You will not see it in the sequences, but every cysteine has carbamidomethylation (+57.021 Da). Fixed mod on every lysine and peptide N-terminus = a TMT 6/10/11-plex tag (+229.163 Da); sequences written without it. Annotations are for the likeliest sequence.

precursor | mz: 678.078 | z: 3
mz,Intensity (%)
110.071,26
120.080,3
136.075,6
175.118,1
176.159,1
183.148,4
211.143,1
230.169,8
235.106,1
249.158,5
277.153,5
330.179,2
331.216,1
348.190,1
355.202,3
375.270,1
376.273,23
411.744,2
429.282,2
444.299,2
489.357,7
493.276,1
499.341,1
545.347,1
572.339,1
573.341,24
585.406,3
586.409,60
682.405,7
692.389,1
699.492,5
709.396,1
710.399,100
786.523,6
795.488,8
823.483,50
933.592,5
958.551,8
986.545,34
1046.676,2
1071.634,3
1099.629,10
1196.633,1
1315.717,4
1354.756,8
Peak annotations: 110.071 is imm(H); 120.080 is imm(F); 136.075 is imm(Y); 183.148 is int LP-CO; 211.143 is int LP; 230.169 is tag ion; 235.106 is int FS; 249.158 is int IY-CO; 277.153 is int IY; 330.179 is int LFS-H2O; 331.216 is b1; 348.190 is int LFS; 376.273 is y1; 444.299 is b2; 489.357 is y2; 493.276 is int LEHI; 545.347 is a3; 573.341 is b3; 586.409 is y3; 682.405 is a4; 692.389 is b4-H2O; 699.492 is y4; 710.399 is b4; 786.523 is y5; 795.488 is a5; 823.483 is b5; 933.592 is y6; 958.551 is a6; 986.545 is b6; 1046.676 is y7; 1071.634 is a7; 1099.629 is b7; 1315.717 is b9-H2O
First choice: TLEHIYLFSLPIK, 0.99
Elemental formula: C93[13C]8H160N18[15N]2O23; Calculated monoisotopic mass: 2031.2174 Da; Intensity explained: 94%; Bonds covered: 12 of 12; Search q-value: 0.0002; Protein: Small ribosomal subunit protein uS5 (NEMVEDRAFT_v1g178799, A7RJJ7); Protein's organism: Nematostella vectensis; Precursor neutral mass: 2031.212 Da

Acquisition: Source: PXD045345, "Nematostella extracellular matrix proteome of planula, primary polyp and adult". Species: Nematostella vectensis. Conditions of this sample: material: decellularized mesoglea (extracellular matrix). The proteins were cleaved with trypsin. The measurements were made on Q Exactive.